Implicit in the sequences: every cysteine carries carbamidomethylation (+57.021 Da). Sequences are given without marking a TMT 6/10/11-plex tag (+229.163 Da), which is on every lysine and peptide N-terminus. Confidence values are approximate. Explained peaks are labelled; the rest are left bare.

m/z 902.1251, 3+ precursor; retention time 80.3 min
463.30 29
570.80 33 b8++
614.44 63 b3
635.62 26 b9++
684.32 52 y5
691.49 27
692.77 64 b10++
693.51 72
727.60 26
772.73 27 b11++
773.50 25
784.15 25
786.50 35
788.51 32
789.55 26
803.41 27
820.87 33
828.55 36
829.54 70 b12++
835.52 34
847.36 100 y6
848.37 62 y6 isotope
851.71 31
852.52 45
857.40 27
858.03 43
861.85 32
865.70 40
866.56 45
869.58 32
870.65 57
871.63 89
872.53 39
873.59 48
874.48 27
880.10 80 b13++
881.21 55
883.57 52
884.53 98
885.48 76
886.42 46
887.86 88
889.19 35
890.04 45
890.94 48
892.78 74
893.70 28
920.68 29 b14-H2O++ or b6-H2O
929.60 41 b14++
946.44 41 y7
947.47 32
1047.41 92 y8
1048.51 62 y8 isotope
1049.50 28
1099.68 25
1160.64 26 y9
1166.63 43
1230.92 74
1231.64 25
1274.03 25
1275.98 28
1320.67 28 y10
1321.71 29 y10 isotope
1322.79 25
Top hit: LRDPNLTTEDCLTVYQAFYR
Confidence: 99%
Modifications: only the fixed ones
Calculated mass: 2703.3529 Da
Precursor mass error: +0.2 ppm
Backbone bonds with an ion: 9 of 19
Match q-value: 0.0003
Observed mass: 2703.353 Da

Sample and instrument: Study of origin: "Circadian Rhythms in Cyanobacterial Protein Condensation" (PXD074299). Organism of origin: Synechococcus elongatus PCC 7942 = FACHB-805. The sample: strain: PCC 7942; time: dawn; extract: insoluble pellet fraction. Protein cleavage by trypsin. MS2 spectra: CID, acquired on Orbitrap Fusion Lumos. The fragment scans are low resolution (about ±0.5 m/z).